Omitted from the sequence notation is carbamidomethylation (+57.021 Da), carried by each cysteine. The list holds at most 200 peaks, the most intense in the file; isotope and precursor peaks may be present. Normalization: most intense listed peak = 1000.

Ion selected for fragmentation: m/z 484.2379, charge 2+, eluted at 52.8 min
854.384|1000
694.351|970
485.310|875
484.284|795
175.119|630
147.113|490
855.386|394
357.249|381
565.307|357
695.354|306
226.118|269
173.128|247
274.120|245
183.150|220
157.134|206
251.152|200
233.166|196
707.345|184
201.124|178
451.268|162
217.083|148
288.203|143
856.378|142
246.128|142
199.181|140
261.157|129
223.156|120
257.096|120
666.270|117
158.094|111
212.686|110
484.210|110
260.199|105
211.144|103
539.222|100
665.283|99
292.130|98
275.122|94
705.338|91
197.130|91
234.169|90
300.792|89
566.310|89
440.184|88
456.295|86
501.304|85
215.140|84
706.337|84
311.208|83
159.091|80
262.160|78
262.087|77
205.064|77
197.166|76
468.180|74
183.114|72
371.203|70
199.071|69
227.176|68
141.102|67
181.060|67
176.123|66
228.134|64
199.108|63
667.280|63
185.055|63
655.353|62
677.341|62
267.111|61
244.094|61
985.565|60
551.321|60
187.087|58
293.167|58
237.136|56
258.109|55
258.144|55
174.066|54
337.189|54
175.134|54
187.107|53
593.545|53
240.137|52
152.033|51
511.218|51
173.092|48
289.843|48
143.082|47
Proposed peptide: LCENYIR, high
Modified residues: only the fixed ones
Theoretical neutral mass: 966.4593 Da
Mass error: +2.0 ppm
Intensity explained: 34%
Bonds covered: 6 of 6
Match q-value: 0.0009
Precursor neutral mass: 966.461 Da
Order not fixed by the main ion series: none
Fragment annotation: y6 854.384, y5 694.351, y1 175.119, y6 isotope 855.386, y4 565.307, y5 isotope 695.354, b2 274.120, y3 451.268, y2 288.203, a2 246.128, y1-NH3 158.094, b2 isotope 275.122, y4 isotope 566.310, y1 isotope 176.123

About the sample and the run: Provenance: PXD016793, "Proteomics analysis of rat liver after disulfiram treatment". The origin of the sample is Rattus norvegicus. Recorded for this sample: strain: Sprague-Dawley; material: liver; treatment: none (standard diet alone); dose: 0 mg/kg body weight; medium: standard diet; time: 12 weeks. Enzymatic digestion was performed using trypsin. Instrument: Q Exactive (fragmentation by HCD).